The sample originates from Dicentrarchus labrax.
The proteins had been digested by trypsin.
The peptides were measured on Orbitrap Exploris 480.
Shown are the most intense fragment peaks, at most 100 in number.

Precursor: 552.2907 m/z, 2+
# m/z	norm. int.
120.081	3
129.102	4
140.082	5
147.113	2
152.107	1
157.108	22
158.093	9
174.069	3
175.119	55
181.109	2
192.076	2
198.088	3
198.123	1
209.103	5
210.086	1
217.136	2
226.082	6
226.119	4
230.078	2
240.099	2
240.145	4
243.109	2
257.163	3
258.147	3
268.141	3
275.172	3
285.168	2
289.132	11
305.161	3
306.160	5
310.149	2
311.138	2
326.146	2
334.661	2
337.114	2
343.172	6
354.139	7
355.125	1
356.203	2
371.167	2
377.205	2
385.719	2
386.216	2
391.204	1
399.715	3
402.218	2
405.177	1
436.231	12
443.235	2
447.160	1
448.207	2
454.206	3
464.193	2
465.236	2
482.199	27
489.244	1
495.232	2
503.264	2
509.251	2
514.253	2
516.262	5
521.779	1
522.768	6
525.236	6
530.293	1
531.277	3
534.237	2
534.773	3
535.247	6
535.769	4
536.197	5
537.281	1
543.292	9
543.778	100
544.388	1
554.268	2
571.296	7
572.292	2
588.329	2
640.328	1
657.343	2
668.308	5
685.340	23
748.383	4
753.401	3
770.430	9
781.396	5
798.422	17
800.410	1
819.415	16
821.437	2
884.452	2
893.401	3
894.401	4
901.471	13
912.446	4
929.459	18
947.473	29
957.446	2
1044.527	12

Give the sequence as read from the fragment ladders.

Converting the precursor at m/z 552.2907 (2+) to neutral mass gives 1102.567 Da.

Starting from water plus a proton (19.018), the y series reads from the C-terminus:
y1 175.119: +156.101 = R
y2 306.160: +131.041 = M
y 748.383: +442.223 = residues not identified by this step
y 819.415: +71.032 = A
y 947.473: +128.058 = Q
MH+ - last y ion: 156.10 = R

b ions, from the N-terminus, starting at a proton (1.007):
b2 285.168: +284.161 = a gap, perhaps Q + R
b3 356.203: +71.035 = A
b4 443.235: +87.032 = S
b5 571.296: +128.061 = Q
b6 685.340: +114.044 = N
b7 798.422: +113.082 = L/I
b8 929.459: +131.037 = M
Interval from the last b ion to the full peptide (MH+ less H2O): 156.10 = R

Calculated mass 1102.567 Da; matched peptide RQASQNLMR. Telling L from I takes more than these masses.

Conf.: 0.99
Peak annotations: 543.778: p-NH3^2+ | 175.119: y1 | 947.473: y8 | 685.340: b6 | 157.108: y1-H2O | 929.459: b8 | 798.422: b7 | 819.415: y7 | 901.471: a8 | 289.132: y2-NH3 | 543.292: p-H2O^2+ | 158.093: y1-NH3 | 770.430: a7 | 571.296: b5 | 343.172: b6^2+ | 668.308: b6-NH3 | 781.396: b7-NH3 | 306.160: y2 | 516.262: y4-NH3 | 912.446: b8-NH3 | 748.383: y6 | 399.715: b7^2+ | 268.141: b2-NH3 | 334.661: b6-NH3^2+ | 356.203: b3 | 554.268: b5-NH3 | 465.236: b8^2+ | 285.168: b2 | 243.109: QN internal | 443.235: b4 | 657.343: a6 | 402.218: y3-NH3 | 391.204: b7-NH3^2+